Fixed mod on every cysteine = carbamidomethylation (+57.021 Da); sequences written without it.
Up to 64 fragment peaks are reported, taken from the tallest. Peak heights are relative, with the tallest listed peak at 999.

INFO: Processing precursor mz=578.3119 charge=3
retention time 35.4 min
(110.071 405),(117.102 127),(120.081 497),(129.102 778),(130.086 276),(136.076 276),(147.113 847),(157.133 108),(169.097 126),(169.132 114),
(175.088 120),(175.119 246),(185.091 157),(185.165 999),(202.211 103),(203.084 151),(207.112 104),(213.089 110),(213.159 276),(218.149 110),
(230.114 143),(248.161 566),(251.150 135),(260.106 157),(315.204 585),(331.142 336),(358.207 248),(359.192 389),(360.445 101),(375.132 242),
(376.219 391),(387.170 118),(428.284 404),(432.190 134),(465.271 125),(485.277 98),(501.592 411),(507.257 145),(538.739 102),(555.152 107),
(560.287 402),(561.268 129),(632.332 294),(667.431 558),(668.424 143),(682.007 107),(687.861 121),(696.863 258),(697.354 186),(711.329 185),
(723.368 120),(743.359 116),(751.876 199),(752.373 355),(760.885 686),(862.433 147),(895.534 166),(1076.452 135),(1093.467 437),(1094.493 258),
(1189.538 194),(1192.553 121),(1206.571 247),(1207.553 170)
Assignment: LVQESSNRLYDLPAK (0.99)
PTMs: none
Formula: C76H125N21O25
Monoisotopic mass: 1731.9155 Da
Precursor mass error: -1.0 ppm
Share of listed intensity explained: 39%
Protein match: Nesprin-1 (Syne1, Q6ZWR6)
Measured neutral mass: 1731.914 Da
Fragment assignments:
(110.071 405) <?>,(117.102 127) <?>,(120.081 497) <?>,(129.102 778) <y1-H2O+>,(130.086 276) <y1-NH3+>,(136.076 276) <immonium Y>,(147.113 847) <y1+>,(157.133 108) <?>,(169.097 126) <?>,(169.132 114) <?>,
(175.088 120) <?>,(175.119 246) <?>,(185.091 157) <?>,(185.165 999) <a2+>,(202.211 103) <?>,(203.084 151) <?>,(207.112 104) <?>,(213.089 110) <?>,(213.159 276) <b2+>,(218.149 110) <y2+>,
(230.114 143) <?>,(248.161 566) <?>,(251.150 135) <?>,(260.106 157) <?>,(315.204 585) <y3+>,(331.142 336) <?>,(358.207 248) <?>,(359.192 389) <?>,(360.445 101) <?>,(375.132 242) <?>,
(376.219 391) <?>,(387.170 118) <?>,(428.284 404) <y4+>,(432.190 134) <?>,(465.271 125) <?>,(485.277 98) <?>,(501.592 411) <?>,(507.257 145) <?>,(538.739 102) <?>,(555.152 107) <?>,
(560.287 402) <?>,(561.268 129) <?>,(632.332 294) <y11++>,(667.431 558) <?>,(668.424 143) <?>,(682.007 107) <?>,(687.861 121) <y12-H2O++>,(696.863 258) <y12++>,(697.354 186) <?>,(711.329 185) <?>,
(723.368 120) <?>,(743.359 116) <?>,(751.876 199) <y13-H2O++>,(752.373 355) <y13-NH3++>,(760.885 686) <y13++>,(862.433 147) <?>,(895.534 166) <?>,(1076.452 135) <?>,(1093.467 437) <?>,(1094.493 258) <?>,
(1189.538 194) <?>,(1192.553 121) <?>,(1206.571 247) <?>,(1207.553 170) <?>

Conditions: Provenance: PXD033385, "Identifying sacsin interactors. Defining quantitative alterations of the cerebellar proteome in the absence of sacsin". The study's record names Homo sapiens and Mus musculus. Conditions of this sample: strain: C57BL/6; material: cerebellum; genotype: Sacs knockout; extract: whole tissue lysate (8 M urea); method: Orbitrap Exploris 480. The enzyme used for digestion was trypsin. These are HCD spectra.